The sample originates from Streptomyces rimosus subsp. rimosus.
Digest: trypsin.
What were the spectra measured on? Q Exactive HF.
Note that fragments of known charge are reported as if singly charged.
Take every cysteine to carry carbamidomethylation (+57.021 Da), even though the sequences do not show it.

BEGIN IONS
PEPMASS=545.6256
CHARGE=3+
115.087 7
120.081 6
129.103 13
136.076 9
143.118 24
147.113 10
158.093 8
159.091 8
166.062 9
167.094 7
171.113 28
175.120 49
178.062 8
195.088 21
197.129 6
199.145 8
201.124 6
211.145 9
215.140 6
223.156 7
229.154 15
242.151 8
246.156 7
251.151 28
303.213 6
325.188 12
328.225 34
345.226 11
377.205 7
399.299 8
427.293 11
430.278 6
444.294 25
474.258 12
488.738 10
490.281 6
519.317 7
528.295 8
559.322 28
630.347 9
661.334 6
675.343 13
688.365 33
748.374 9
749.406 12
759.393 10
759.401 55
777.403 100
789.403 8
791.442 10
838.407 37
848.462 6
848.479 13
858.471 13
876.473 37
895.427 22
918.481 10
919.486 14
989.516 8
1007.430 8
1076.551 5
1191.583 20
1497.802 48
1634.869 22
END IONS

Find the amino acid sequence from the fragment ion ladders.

Precursor (3+) at m/z 545.6256: neutral mass 1633.855 Da.

y series, read from the C-terminus, starting from water plus a proton (19.018):
y1 175.120: +156.102 = R
y2 246.156: +71.036 = A
y3 345.226: +99.070 = V
y4 444.294: +99.068 = V
y5 559.322: +115.028 = D
y6 688.365: +129.043 = E
y7 759.401: +71.036 = A
y8 858.471: +99.070 = V
y 1497.802: +639.331 = a gap, left open
From the end of the y ladder to the whole peptide (MH+): 137.06 = H

b series, read from the N-terminus, beginning at a proton (1.007):
b2 195.088: +194.081 = a mass that would fit G + H
b 777.403: +582.315 = a gap, left open
b 876.473: +99.070 = V
b 1076.551: +200.078 = a mass that would fit A + E
b 1191.583: +115.032 = D

b 195.088 plus y 1497.802 differs from the neutral mass plus two protons by 57.02 = G

Sequence with mass gaps: HG(582.315 Da)VAEDVVAR.

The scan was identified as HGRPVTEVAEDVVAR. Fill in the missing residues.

582.315: RPVTE, 582.313 by calculation
Its calculated mass is 1633.854 Da, and the precursor gives 1633.855.

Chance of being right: 0.99
Peaks accounted for:
| m/z | ion |
|---|---|
| 175.120 | y1 |
| 246.156 | y2 |
| 345.226 | y3 |
| 444.294 | y4 |
| 559.322 | y5 |
| 688.365 | y6 |
| 759.401 | y7 |
| 858.471 | y8 |
| 1497.802 | y14 |
| 749.406 | y14++ |
| 195.088 | b2 |
| 777.403 | b7 |
| 876.473 | b8 |
| 474.258 | b9++ |
| 1076.551 | b10 |
| 1191.583 | b11 |
| 158.093 | y1-NH3 |
| 630.347 | b6-H2O |
| 759.393 | b7-H2O |
| 167.094 | a2 |
| 848.479 | a8 |
| 1634.869 | precursor |
| 143.118 | internal VA-CO |
| 171.113 | internal VA |
| 197.129 | internal PV |
| 199.145 | internal VV |
| 201.124 | internal VT |